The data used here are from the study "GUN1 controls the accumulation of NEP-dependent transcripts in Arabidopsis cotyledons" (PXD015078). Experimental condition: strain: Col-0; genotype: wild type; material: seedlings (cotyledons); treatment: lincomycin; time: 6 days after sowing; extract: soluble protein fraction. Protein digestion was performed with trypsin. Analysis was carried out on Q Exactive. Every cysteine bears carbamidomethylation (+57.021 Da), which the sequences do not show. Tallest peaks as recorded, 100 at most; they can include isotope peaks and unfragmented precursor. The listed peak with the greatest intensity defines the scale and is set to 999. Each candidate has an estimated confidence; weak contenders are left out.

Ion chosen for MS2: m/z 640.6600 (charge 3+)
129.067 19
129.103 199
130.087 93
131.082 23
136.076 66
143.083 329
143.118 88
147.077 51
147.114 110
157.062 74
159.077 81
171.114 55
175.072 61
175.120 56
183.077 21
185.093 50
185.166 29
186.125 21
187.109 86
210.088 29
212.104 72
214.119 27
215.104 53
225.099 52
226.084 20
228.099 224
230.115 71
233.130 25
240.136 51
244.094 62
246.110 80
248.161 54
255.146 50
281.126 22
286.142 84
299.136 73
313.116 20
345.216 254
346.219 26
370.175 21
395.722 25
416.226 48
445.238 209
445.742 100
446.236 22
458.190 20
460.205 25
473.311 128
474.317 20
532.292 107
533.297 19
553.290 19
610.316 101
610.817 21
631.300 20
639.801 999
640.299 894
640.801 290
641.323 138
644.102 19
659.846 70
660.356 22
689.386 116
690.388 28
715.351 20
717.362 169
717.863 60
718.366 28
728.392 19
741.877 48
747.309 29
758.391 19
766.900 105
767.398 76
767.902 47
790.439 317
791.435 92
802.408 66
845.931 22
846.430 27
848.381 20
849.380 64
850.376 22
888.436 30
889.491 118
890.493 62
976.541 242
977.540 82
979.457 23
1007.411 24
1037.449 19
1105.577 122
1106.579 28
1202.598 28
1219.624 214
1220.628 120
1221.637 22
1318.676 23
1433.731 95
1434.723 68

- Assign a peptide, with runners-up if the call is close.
  #1 AASSAVDVNESVTSEKPTK (confidence 99%)

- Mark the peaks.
  y1 at 147.114; y2 at 248.161; y3 at 345.216; y4 at 473.311; y6 at 689.386; y7 at 790.439; y7²⁺ at 395.722; y8 at 889.491; y9 at 976.541; y10 at 1105.577; y10²⁺ at 553.290; y11 at 1219.624; y11²⁺ at 610.316; y12 at 1318.676; y12²⁺ at 659.846; y13 at 1433.731; y13²⁺ at 717.362; y14²⁺ at 766.900; y15²⁺ at 802.408; y16²⁺ at 845.931; b2 at 143.083; b3 at 230.115; y1-H2O at 129.103; y1-NH3 at 130.087; y11-NH3 at 1202.598; y14-NH3²⁺ at 758.391; b3-H2O at 212.104; b4-H2O at 299.136; b5-H2O at 370.175; internal AS-CO at 131.082; internal AV-CO at 143.118; internal SS-CO at 147.077; internal SS-H2O at 157.062; internal AS at 159.077; internal AV at 171.114; internal SS at 175.072; internal VN-CO at 186.125; internal SV at 187.109; internal VN at 214.119; internal VD at 215.104; internal NE-H2O at 226.084; internal ASS-H2O at 228.099; internal NE at 244.094; internal ASS at 246.110; internal AVD at 286.142; internal DVNE at 458.190; y3 iso1 at 346.219; y4 iso1 at 474.317; y11²⁺ iso1 at 610.817; y6 iso1 at 690.388; y13²⁺ iso1 at 717.863; y13²⁺ iso2 at 718.366; y14²⁺ iso1 at 767.398; y14²⁺ iso2 at 767.902; y16²⁺ iso1 at 846.430; y8 iso1 at 890.493; y9 iso1 at 977.540; y10 iso1 at 1106.579; y11 iso1 at 1220.628; y11 iso2 at 1221.637; y13 iso1 at 1434.723

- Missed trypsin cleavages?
  Count: 0.

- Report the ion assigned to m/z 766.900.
  m/z 766.900 = y14²⁺; the last 14 residues (VDVNESVTSEKPTK), charge 2+.